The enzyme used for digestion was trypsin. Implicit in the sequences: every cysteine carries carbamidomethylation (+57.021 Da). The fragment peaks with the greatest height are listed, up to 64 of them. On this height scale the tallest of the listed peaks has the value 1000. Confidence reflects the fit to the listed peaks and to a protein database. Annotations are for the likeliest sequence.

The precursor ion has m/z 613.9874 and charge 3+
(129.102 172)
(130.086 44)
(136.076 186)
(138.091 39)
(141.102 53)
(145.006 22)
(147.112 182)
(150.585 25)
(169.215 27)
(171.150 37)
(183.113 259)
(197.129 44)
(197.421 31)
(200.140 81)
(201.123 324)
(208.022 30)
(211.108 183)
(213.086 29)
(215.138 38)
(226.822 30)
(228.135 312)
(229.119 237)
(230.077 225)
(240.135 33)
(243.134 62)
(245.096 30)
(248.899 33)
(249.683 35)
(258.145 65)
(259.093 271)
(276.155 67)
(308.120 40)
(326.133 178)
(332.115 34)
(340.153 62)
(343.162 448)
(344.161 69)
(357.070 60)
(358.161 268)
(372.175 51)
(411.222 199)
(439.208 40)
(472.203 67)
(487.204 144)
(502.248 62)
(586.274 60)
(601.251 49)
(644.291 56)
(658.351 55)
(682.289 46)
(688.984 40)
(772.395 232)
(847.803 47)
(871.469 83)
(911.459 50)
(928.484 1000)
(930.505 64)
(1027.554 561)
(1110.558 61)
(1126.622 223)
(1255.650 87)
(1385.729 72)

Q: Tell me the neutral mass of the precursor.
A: 1838.940 Da, which is the difference m/z − 1.00728 multiplied by 3.

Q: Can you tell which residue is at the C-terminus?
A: Lysine, symbol K.

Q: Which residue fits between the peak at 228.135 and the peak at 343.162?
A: The peaks are 115.027 apart, matching aspartate (D) with residue mass 115.027.

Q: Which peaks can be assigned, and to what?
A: y1 147.112, y2 276.155, y4 502.248, y5 658.351, y6 772.395, y7 871.469, y8 928.484, y9 1027.554, y10 1126.622, y11 1255.650, b2 228.135, b3 343.162, y1-H2O 129.102, y1-NH3 130.086, y2-H2O 258.145, y8-NH3 911.459, b2-NH3 211.108, b3-NH3 326.133, a2 200.140, internal DL-CO 201.123, internal LE-CO 215.138, internal DL 229.119, internal ND 230.077, internal LE 243.134, internal EE 259.093, internal DLE-H2O 340.153, internal DLE 358.161, internal LEE 372.175, internal NDLE 472.203, internal DLEE 487.204

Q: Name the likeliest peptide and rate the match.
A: {"INDLEEVVGVNRPEEK": "confident, 99%"}

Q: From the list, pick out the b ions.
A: b2 and b3.

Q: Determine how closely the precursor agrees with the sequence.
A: The deviation from the calculated m/z of 613.9864 is +1.6 ppm.